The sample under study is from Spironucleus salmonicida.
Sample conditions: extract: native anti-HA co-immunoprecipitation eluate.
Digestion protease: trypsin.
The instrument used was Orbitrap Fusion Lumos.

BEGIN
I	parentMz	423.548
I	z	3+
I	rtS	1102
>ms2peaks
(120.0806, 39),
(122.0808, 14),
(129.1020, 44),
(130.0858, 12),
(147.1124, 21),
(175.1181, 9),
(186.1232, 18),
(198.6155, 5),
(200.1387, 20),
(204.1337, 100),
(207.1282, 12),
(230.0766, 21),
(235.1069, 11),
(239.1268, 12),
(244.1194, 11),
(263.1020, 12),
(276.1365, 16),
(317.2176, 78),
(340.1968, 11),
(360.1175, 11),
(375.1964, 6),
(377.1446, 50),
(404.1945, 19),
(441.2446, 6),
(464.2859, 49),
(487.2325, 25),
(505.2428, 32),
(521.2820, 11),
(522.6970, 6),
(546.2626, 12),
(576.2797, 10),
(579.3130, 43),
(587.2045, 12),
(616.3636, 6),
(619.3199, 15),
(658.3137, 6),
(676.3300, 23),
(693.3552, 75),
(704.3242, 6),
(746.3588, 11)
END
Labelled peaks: 147.1124 y1 | 204.1337 y2 | 317.2176 y3 | 464.2859 y4 | 579.3130 y5 | 693.3552 y6 | 276.1365 b2 | 404.1945 b3 | 505.2428 b4 | 576.2797 b5 | 129.1020 y1-H2O | 130.0858 y1-NH3 | 186.1232 y2-H2O | 676.3300 y6-NH3 | 340.1968 b3-CH4SO | 441.2446 b4-CH4SO | 487.2325 b4-H2O | 244.1194 b4-H2O++ | 230.0766 internal-ND | 235.1069 internal-DF-CO | 263.1020 internal-DF | 377.1446 internal-NDF | 120.0806 F immonium
Ranking:
* M(+15.99)KQTANDFLGK [very high]
PTMs: oxidation on M1
Formula: C54H89N15O18S
Calculated mass: 1267.6231 Da
Bonds covered: 9 of 10
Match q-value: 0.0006
Residues whose order the peaks leave open: M1-K2